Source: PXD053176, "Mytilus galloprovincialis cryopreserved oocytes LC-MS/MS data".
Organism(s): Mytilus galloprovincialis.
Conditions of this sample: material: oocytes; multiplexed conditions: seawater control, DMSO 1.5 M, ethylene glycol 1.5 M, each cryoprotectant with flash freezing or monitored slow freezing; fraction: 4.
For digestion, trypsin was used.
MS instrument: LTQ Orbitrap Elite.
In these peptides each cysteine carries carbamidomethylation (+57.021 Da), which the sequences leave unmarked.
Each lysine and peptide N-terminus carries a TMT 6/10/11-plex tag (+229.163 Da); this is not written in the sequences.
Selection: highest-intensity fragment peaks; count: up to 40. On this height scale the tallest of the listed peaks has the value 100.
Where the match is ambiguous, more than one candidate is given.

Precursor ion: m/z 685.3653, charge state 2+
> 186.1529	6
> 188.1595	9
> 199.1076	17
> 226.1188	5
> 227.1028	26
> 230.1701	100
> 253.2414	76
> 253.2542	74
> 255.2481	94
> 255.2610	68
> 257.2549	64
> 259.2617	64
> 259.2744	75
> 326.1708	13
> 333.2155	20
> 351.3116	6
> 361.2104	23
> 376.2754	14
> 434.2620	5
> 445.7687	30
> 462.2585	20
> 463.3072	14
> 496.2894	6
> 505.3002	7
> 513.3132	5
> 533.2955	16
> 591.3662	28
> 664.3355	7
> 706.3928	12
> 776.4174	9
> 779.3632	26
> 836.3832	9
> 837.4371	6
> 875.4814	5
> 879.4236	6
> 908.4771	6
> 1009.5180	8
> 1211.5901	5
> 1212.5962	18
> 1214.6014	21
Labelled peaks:
m/z 376.2754: y(1)
m/z 463.3072: y(2)
m/z 591.3662: y(4)
m/z 706.3928: y(5)
m/z 837.4371: y(6)
m/z 908.4771: y(7)
m/z 1009.5180: y(8)
m/z 361.2104: b(1)
m/z 462.2585: b(2)
m/z 533.2955: b(3)
m/z 664.3355: b(4)
m/z 779.3632: b(5)
m/z 836.3832: b(6)
m/z 333.2155: a(1)
m/z 434.2620: a(2)
m/z 505.3002: a(3)
m/z 230.1701: cleaved tag
ID: MTAMDGASK (confidence 99%)
Chemical formula: C51[13C]8H102N12[15N]2O18S2
Calculated monoisotopic mass: 1368.7147 Da
Precursor error: +1.0 ppm
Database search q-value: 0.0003
Observed mass: 1368.716 Da
Stretches of unproven order: none